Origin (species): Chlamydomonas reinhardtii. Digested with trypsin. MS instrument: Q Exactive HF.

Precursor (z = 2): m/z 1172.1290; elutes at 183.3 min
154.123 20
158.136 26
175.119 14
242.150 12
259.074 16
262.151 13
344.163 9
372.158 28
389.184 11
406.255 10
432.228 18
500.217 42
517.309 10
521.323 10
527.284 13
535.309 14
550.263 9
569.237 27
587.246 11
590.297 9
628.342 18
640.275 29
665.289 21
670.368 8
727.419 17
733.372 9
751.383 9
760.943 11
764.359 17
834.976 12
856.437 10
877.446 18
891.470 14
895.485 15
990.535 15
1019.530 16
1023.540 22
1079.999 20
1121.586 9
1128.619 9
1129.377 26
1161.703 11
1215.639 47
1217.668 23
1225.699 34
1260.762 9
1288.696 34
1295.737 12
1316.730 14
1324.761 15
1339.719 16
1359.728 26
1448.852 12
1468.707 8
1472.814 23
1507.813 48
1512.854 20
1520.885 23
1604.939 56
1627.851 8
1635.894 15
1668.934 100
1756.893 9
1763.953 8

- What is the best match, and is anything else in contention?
  QM(ox)LQSAPVLAGQLLLVDEVM(ox)R
Estimated confidence: 99%

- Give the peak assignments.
  1668.934 = y15; 1604.939 = y15-CH4SO; 500.217 = b4-NH3; 1288.696 = y11; 372.158 = b3-NH3; 1359.728 = y12; 1472.814 = y13; 665.289 = y5; 877.446 = y7; 764.359 = y6; 259.074 = b2-NH3; 990.535 = y8; 175.119 = y1; 242.150 = int LAG; 1295.737 = y12-CH4SO; 834.976 = y15²⁺; 587.246 = b5-NH3; 389.184 = b3; 550.263 = y4

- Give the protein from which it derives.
  Uncharacterized protein (CHLRE_09g397200v5, A0A2K3DD34), residues 519 to 539.

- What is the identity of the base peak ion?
  m/z 1668.934: y15, the last 15 residues (PVLAGQLLLVDEVMR), charge 1+.

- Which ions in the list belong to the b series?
  b3.